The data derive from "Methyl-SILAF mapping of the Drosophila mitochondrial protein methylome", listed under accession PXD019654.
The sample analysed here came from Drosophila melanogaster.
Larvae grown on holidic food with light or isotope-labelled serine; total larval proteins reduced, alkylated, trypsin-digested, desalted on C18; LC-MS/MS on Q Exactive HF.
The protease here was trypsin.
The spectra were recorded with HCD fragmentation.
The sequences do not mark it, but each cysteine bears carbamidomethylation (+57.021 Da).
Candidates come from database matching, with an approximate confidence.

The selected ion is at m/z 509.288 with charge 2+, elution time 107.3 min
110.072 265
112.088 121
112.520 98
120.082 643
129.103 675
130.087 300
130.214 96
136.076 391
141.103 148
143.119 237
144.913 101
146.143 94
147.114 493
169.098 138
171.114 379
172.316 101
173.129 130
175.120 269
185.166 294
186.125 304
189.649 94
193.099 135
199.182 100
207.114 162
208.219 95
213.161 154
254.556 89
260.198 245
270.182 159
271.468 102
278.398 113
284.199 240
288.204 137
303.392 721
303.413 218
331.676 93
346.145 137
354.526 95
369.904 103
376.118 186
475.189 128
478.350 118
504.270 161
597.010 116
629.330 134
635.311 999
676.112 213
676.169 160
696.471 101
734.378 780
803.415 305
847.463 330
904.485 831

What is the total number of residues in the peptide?
A total of 9 residues.

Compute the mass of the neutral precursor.
The neutral mass is 1016.561 Da, from (m/z − 1.00728) × 2.

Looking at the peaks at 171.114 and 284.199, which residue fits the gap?
The distance between the peaks is 113.085, which fits the residue mass of leucine or isoleucine (L/I), 113.084.

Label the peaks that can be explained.
y(1) +K 147.114, y(2) +L 260.198, y(4) +DE 504.270, y(5) +M 635.311, y(6) +V 734.378, y(7) +L 847.463, y(8) +G 904.485, b(2) +LG 171.114, b(3) +L 284.199, b(6) +VMD 629.330, y(1)-H2O 129.103, y(1)-NH3 130.087, a(2) 143.119, int GLV 270.182, int VMD 346.145, int MDE 376.118, int VMDE 475.189

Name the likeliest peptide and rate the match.
LGLVMDELK, 99%

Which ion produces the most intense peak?
Peak m/z 635.311 -> y(5): the last 5 residues (MDELK), charge 1+.

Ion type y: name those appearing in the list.
y1, y2, y4, y5, y6, y7 and y8.

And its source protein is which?
GM13341p (Dmel\CG2100, Q9VNH2), residues 432 to 440; number of other genes with the same peptide: 2.

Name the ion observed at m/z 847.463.
m/z 847.463 = y(7); the last 7 residues (LVMDELK), charge 1+.